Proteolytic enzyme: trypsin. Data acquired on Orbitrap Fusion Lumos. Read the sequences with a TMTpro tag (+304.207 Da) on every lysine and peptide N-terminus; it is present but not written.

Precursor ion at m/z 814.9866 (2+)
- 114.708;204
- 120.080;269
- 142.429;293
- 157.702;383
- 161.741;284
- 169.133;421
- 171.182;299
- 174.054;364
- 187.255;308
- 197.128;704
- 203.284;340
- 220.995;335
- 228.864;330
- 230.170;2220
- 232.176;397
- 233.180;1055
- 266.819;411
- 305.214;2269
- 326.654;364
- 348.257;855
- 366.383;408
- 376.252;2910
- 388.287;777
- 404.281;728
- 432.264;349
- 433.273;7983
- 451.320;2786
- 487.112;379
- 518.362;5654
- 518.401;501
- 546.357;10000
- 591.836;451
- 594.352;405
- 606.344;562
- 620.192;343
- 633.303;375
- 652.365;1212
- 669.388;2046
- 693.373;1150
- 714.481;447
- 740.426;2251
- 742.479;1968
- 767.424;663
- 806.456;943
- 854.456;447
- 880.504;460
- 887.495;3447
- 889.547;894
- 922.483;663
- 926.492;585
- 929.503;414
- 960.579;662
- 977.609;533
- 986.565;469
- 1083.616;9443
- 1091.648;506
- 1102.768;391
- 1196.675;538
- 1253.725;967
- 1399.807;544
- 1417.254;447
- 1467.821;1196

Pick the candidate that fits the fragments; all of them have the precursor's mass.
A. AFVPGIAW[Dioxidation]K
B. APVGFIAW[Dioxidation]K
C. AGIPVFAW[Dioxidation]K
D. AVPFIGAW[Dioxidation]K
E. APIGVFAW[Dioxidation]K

C, namely AGIPVFAW[Dioxidation]K.

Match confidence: 90%
Peak identities:
- y1, 451.32
- y2, 669.39
- y3, 740.43
- y4, 887.50
- y5, 986.57
- y6, 1083.62
- y8, 1253.73
- b1, 376.25
- b2, 433.27
- b3, 546.36
- b5, 742.48
- b6, 889.55
- b7, 960.58
- y2-NH3, 652.37
- a1, 348.26
- a3, 518.36
- a5, 714.48
- int(PV-CO), 169.13
- int(PV), 197.13
- int(PVFAW[Dioxidation]), 633.30
- F immonium, 120.08
- cleaved tag, 305.21